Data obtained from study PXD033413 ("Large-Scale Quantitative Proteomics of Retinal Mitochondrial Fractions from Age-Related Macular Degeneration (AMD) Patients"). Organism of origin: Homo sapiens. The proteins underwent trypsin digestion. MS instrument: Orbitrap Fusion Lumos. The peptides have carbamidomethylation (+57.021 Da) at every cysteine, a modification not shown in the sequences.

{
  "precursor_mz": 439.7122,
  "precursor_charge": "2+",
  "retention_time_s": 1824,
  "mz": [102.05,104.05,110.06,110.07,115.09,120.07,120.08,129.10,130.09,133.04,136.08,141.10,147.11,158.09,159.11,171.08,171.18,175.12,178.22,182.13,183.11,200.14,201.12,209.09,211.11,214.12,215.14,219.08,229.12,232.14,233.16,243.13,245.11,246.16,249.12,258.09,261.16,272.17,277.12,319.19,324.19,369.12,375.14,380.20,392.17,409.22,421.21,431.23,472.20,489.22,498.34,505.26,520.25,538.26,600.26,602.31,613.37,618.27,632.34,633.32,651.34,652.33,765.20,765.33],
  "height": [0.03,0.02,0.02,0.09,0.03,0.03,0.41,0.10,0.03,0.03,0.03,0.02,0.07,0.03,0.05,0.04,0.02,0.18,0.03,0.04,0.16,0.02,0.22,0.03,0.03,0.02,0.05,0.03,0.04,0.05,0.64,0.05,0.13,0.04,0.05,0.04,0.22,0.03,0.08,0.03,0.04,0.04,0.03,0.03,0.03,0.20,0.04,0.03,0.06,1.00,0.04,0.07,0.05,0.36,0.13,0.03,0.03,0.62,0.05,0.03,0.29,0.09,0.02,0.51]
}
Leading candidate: IFEPCGR [0.99]
PTMs: only the fixed ones
Monoisotopic mass: 877.4116 Da
Mass error: -2.0 ppm
Matched intensity: 61%
Backbone bonds with an ion: 6 of 6
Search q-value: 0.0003
Protein: Retinal-specific phospholipid-transporting ATPase ABCA4 (ABCA4, P78363)
Location: 937-943
Taxon: Homo sapiens
Order not shown by the fragments: none
Explained peaks: 489.22 y4; 233.16 a2; 618.27 y5; 765.33 y6; 120.08 Imm-F; 261.16 b2; 175.12 y1; 245.11 y4++; 600.26 y5-H2O; 277.12 internal-FE; 472.20 y4-NH3; 232.14 y2; 249.12 internal-FE-CO; 258.09 internal-PC; 102.05 Imm-E; 133.04 Imm-C(cam); 392.17 y3; 158.09 y1-NH3; 375.14 y3-NH3